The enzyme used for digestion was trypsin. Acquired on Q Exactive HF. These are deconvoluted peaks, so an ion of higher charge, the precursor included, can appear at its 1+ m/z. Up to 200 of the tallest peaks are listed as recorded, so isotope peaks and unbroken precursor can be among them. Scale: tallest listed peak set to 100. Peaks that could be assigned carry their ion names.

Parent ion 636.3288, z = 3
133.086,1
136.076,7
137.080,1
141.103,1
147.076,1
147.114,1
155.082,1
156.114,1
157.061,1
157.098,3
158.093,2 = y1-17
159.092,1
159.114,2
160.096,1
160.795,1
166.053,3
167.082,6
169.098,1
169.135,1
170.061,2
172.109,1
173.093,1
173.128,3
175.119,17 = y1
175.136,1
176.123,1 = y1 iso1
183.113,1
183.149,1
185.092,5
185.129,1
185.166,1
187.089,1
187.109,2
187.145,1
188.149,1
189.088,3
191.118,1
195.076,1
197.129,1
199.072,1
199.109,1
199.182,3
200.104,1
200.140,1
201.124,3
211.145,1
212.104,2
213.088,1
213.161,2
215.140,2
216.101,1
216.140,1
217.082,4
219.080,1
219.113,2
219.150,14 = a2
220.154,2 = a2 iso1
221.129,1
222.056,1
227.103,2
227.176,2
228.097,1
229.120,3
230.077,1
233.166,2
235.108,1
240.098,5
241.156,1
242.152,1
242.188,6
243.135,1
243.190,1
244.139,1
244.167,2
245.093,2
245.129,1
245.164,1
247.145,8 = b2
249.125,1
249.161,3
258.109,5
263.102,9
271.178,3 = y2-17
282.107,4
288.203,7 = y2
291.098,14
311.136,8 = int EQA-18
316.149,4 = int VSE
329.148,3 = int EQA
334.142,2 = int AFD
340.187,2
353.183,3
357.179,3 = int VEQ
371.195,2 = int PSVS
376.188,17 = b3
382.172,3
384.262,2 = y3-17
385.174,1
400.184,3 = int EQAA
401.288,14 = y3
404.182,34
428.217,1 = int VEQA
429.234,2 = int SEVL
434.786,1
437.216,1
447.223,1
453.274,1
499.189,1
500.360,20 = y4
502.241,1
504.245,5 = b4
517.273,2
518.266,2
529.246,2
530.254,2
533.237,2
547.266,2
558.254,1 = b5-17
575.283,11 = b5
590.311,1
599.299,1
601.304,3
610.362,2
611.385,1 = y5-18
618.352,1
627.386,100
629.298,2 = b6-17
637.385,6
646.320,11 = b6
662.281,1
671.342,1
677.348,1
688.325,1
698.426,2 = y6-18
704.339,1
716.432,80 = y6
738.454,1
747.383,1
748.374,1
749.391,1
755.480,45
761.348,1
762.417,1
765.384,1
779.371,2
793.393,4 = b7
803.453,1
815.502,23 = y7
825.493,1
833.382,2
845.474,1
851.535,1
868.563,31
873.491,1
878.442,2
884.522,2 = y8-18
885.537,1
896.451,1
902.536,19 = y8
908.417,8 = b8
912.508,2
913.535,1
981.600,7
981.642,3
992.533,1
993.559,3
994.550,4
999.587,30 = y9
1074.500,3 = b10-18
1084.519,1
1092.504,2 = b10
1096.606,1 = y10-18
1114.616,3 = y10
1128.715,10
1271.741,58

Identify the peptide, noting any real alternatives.
FVEQAAFDPSVSEVLLR
How sure: fairly confident, 90%
Also possible: none

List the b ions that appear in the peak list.
b2, b3, b4, b5, b6, b7, b8 and b10.

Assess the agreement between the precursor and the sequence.
A theoretical m/z of 636.3352 puts the error at -10.0 ppm.

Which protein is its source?
Reverse transcriptase domain-containing protein (SMACR_06591, A0A8S8ZYK5), residues 80 to 96.